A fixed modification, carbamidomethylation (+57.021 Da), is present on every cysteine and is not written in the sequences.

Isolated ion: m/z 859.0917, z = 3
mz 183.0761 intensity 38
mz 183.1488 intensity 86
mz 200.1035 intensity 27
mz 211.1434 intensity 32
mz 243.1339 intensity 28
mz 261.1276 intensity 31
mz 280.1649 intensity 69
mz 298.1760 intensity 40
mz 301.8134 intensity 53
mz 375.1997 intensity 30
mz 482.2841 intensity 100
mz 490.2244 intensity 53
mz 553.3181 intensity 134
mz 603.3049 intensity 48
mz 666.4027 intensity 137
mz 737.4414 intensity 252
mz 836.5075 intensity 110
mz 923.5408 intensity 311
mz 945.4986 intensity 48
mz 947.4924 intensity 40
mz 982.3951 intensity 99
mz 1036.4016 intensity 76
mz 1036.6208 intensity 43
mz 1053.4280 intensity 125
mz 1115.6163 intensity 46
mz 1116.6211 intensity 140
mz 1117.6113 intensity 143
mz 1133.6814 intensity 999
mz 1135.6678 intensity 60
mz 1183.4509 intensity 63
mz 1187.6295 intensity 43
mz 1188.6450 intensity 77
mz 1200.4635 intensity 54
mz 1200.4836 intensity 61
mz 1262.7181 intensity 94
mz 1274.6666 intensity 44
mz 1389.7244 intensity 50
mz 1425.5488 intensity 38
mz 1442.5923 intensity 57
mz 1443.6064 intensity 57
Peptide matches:
* IGNM(ox)SYENGAM(ox)LEPLSVALAGLHR (confidence 0.99)
Formula: C110H179N31O36S2
Calculated monoisotopic mass: 2574.2570 Da
Precursor mass error: -1.5 ppm
Share of listed intensity explained: 76%
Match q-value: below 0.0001
Protein's organism: Sordaria macrospora
Precursor neutral mass: 2574.253 Da
Labelled peaks:
183.15  internal-PL-CO
211.14  internal-PL
243.13  internal-LE
261.13  internal-M(ox)L
280.16  internal-PLS-H2O
298.18  internal-PLS
482.28  y(4)
553.32  y(5)
666.40  y(6)
737.44  y(7)
836.51  y(8)
923.54  y(9)
947.49  y(18) 2+
982.40  b(9)
1036.40  b(10)-NH3
1036.62  y(10)
1053.43  b(10)
1133.68  y(11)
1183.45  b(11)-NH3
1200.46  b(11)
1262.72  y(12)
1425.55  b(13)-NH3
1442.59  b(13)
1443.61  b(13) M+1

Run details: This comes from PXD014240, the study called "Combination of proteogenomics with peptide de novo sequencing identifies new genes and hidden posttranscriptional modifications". The sample was taken from Sordaria macrospora. Recorded for this sample: strain: R19027 (wild type); genotype: wild type; genome: PRJNA391581; material: mycelium; time: 7 days; medium: BMM liquid medium; method: trypsin digestion, pH 8. The peptides result from digestion with trypsin.